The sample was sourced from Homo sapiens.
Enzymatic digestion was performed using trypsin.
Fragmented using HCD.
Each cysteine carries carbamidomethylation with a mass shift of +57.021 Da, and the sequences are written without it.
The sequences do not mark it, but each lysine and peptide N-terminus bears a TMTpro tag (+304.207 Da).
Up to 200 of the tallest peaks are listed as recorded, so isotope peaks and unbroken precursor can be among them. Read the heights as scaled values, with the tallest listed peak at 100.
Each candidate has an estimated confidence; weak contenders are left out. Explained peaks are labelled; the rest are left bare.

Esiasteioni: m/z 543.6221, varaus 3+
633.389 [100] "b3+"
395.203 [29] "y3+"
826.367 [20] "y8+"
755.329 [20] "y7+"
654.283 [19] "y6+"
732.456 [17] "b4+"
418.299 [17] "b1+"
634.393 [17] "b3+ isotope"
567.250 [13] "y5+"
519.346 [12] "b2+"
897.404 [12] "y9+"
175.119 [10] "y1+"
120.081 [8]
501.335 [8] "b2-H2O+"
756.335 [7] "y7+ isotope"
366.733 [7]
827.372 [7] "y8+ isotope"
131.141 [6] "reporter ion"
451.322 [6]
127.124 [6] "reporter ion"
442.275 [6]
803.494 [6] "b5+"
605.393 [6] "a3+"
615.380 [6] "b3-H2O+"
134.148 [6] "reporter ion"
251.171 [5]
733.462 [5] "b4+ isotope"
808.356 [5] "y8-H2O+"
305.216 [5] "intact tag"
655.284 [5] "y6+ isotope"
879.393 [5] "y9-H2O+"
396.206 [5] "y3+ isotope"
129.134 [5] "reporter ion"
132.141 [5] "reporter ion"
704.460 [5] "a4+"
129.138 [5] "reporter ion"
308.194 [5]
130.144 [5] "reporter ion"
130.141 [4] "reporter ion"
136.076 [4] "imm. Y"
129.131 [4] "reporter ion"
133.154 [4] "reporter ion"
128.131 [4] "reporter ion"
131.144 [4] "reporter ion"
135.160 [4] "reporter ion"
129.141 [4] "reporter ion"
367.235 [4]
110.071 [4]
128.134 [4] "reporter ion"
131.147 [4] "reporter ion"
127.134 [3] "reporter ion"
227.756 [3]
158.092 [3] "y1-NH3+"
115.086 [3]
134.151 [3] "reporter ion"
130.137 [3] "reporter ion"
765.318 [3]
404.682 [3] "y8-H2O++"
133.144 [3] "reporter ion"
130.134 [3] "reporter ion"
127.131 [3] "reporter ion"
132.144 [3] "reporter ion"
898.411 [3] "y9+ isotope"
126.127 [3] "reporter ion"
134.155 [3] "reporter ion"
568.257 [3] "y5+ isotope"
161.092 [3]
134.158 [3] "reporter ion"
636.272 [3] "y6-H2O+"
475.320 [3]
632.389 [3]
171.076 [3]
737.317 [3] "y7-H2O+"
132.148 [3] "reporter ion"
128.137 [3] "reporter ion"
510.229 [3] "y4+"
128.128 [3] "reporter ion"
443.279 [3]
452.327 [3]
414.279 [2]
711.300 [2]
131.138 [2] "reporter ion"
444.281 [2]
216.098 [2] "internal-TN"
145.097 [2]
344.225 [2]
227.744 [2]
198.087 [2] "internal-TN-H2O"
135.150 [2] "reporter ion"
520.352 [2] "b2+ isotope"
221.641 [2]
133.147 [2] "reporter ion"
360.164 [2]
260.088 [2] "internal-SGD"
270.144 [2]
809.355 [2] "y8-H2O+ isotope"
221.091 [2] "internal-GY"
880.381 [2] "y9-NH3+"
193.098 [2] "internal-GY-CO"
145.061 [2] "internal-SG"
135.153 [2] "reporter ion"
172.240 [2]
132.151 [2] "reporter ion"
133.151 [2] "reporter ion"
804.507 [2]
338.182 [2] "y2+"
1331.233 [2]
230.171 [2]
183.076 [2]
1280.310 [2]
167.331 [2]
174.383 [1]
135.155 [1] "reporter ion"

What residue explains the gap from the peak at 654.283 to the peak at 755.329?
Observed 101.046, residue mass 101.048, matched to threonine (T).

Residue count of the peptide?
The peptide is 13 residues long.

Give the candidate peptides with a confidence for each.
LTNVAATSGDGYR (confidence 99%)

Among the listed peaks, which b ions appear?
b1, b2, b3, b4 and b5.

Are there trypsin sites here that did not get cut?
It has none.

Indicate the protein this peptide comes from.
Prolyl 3-hydroxylase 1 (P3H1, Q32P28), residues 489 to 501.

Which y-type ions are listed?
y1, y2, y3, y4, y5, y6, y7, y8 and y9.